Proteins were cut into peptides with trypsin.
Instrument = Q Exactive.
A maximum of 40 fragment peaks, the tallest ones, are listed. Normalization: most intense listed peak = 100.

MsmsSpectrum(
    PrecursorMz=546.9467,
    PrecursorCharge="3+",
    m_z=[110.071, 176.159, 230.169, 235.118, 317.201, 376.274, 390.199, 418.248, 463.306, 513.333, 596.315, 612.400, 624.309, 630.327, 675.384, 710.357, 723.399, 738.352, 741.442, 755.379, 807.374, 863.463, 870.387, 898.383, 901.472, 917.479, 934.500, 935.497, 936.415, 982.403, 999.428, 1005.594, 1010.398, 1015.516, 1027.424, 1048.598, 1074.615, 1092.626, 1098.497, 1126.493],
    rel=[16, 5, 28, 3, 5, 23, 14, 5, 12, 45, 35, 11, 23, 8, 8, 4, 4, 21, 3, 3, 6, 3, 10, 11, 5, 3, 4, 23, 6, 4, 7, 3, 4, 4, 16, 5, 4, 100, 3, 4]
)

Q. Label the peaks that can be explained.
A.
- imm. H, 110.07
- whole tag, 230.17
- int PH, 235.12
- y1, 376.27
- b1, 390.20
- y2, 513.33
- a3, 596.32
- y3, 612.40
- b3, 624.31
- a4, 710.36
- b4, 738.35
- y4, 741.44
- a5, 870.39
- b5, 898.38
- y5, 901.47
- a6, 999.43
- b6-NH3, 1010.40
- y6, 1015.52
- b6, 1027.42
- a7, 1098.50
- b7, 1126.49

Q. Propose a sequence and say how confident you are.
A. [TMT6plex]-C[Carbamidomethyl]PHNC[Carbamidomethyl]EVHK[TMT6plex] (very strong, 99%)